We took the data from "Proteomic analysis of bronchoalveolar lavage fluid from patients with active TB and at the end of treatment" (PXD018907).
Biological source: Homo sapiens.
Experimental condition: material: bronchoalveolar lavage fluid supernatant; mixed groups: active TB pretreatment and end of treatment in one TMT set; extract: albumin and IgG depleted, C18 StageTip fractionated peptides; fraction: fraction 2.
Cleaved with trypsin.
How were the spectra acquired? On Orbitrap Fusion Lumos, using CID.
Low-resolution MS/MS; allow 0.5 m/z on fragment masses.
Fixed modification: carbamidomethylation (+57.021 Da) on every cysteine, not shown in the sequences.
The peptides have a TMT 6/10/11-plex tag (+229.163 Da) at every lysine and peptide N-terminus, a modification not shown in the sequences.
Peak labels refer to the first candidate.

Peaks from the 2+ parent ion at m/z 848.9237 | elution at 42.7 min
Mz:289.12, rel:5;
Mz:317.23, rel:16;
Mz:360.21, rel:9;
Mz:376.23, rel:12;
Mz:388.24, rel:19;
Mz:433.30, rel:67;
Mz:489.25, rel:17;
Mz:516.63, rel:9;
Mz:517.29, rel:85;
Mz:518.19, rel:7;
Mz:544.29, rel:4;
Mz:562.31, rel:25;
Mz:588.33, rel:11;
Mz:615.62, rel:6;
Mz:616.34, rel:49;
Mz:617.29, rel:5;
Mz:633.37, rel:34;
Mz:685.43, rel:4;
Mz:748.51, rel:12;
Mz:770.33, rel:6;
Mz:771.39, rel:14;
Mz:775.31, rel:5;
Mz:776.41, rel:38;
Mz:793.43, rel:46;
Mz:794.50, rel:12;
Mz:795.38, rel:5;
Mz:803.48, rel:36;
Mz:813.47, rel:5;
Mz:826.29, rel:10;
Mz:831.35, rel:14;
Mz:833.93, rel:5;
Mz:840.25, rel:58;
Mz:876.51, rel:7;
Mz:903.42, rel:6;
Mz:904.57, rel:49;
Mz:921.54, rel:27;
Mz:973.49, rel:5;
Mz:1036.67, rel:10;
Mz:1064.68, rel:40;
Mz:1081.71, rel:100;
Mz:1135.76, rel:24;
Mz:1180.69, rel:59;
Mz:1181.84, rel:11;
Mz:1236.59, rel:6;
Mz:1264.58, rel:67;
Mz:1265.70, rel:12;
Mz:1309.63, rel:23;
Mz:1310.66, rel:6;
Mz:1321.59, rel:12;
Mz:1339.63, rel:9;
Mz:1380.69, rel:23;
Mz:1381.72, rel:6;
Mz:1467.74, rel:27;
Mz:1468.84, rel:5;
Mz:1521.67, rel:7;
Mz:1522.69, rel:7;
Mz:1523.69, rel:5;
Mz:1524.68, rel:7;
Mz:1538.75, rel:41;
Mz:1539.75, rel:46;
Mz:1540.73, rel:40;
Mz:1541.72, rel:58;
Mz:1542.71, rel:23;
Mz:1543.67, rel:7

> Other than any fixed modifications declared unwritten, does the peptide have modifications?
Nope.

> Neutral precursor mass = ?
The expression (m/z − 1.00728) × 2 evaluates to 1695.833 Da.

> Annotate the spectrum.
y1 +K	376.23
y2 +G	433.30
y3 +E	562.31
y4 +A	633.37
y5 +C	793.43
y6 +Q	921.54
y7 +C	1081.71
y8 +V	1180.69
y9 +E	1309.63
y10 +A	1380.69
b1 +S	317.23
b2 +A	388.24
b3 +E	517.29
b4 +V	616.34
b5 +C	776.41
b6 +Q	904.57
b9 +CAE	1264.58
b10 +G	1321.59
y3-H2O	544.29
y5-H2O	775.31
y6-H2O	903.42
a1	289.12
a2	360.21
a3	489.25
a4	588.33
a6	876.51
a9	1236.59
prec-H2O^2+	840.25
b3 iso1	518.19
b4 iso1	617.29
y5 iso1	794.50
y8 iso1	1181.84
b9 iso1	1265.70
y9 iso1	1310.66
y10 iso1	1381.72

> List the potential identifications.
SAEVCQCAEGK
Match probability: 0.99
Could also be: n/a

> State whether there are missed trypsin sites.
No, none.

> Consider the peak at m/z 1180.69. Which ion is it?
The ion y8 gives the peak at m/z 1180.69; it corresponds to the last 8 residues (VCQCAEGK), charge 1+.